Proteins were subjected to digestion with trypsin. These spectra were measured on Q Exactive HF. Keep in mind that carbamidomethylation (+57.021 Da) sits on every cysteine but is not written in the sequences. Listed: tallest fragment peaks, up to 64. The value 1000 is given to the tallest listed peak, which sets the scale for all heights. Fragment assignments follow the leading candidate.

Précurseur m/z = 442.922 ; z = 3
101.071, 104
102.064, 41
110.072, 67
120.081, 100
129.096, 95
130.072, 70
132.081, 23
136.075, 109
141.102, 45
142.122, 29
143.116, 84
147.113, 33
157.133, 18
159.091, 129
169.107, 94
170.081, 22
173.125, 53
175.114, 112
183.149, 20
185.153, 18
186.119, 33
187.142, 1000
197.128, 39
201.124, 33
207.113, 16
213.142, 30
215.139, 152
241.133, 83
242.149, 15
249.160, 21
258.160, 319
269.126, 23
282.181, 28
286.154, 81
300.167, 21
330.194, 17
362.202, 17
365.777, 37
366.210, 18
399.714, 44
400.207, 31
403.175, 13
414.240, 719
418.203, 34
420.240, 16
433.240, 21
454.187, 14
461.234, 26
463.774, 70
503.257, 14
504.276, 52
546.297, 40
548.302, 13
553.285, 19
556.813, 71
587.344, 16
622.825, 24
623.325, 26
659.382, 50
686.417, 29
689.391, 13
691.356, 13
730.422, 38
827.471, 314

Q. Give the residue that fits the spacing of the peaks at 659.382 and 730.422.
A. The residue matching the gap of 71.040 is alanine (A), residue mass 71.037.

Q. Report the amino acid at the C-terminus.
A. Arginine [R].

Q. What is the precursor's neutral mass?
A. Neutral mass: 1325.744 Da; formula: (m/z − 1.00728) × 3.

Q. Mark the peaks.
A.
187.142  a2
414.240  y7^2+
258.160  int(WV-28)
827.471  y7
215.139  b2
159.091  imm(W)
101.071  imm(Q)
286.154  int(WV)
556.813  y9^2+
463.774  y8^2+
659.382  y5
546.297  y4
197.128  b2-18
730.422  y6
418.203  y3
282.181  int(PAL)
300.167  int(LW)
330.194  y5^2+
548.302  y9-17^2+

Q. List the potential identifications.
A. TLWVPALKQDR
Confidence: 0.99

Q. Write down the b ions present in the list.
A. b2.